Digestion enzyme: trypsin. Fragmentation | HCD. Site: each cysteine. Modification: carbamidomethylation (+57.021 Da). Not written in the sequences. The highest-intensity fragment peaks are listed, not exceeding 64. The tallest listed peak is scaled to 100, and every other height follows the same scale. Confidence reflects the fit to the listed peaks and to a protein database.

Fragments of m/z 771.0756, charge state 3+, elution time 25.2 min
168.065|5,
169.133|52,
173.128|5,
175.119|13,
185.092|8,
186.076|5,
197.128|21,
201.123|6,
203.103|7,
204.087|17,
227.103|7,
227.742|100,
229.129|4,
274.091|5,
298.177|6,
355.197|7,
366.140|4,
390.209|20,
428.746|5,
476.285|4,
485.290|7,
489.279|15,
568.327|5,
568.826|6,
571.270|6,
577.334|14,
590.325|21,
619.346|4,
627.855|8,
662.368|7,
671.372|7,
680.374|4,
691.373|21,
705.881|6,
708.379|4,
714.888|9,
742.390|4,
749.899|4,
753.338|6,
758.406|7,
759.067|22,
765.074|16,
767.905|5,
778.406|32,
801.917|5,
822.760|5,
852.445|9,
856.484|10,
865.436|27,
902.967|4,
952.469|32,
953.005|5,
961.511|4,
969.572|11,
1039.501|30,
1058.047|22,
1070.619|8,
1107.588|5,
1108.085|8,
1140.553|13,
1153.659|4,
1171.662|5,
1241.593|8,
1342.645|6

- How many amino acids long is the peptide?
  Peptide length = 23 residues.

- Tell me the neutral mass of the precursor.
  2310.205 Da = 3 × (m/z − 1.00728).

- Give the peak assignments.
  175.119 -> y1 | 390.209 -> y4 | 489.279 -> y5 | 590.325 -> y6 | 691.373 -> y7 | 778.406 -> y8 | 865.436 -> y9 | 952.469 -> y10 | 1039.501 -> y11 | 1140.553 -> y12 | 1241.593 -> y13 | 1342.645 -> y14 | 1058.047 -> y21 2+ | 1107.588 -> y22 2+ | 197.128 -> b2 | 298.177 -> b3 | 856.484 -> b8 | 428.746 -> b8 2+ | 969.572 -> b9 | 485.290 -> b9 2+ | 1070.619 -> b10 | 1171.662 -> b11 | 680.374 -> b13 2+ | 961.511 -> b19 2+ | 229.129 -> y2-NH3 | 476.285 -> b9-H2O 2+ | 1153.659 -> b11-H2O | 577.334 -> b11-H2O 2+ | 627.855 -> b12-H2O 2+ | 671.372 -> b13-H2O 2+ | 714.888 -> b14-H2O 2+ | 758.406 -> b15-H2O 2+ | 801.917 -> b16-H2O 2+ | 852.445 -> b17-H2O 2+ | 902.967 -> b18-H2O 2+ | 169.133 -> a2 | 765.074 -> prec-H2O 3+ | 173.128 -> internal VT-CO | 185.092 -> internal TT-H2O | 201.123 -> internal VT | 203.103 -> internal TT | 1108.085 -> y22 2+ 13C

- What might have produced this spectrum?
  {"PVTVTRTTITTTSSSSTTVGSAR": 0.99}

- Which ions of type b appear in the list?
  b2, b3, b8, b9, b10, b11, b13 and b19.

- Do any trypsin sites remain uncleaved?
  1 missed: after R6.

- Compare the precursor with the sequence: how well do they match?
  Referenced to the computed m/z of 771.0748, the error is +1.0 ppm.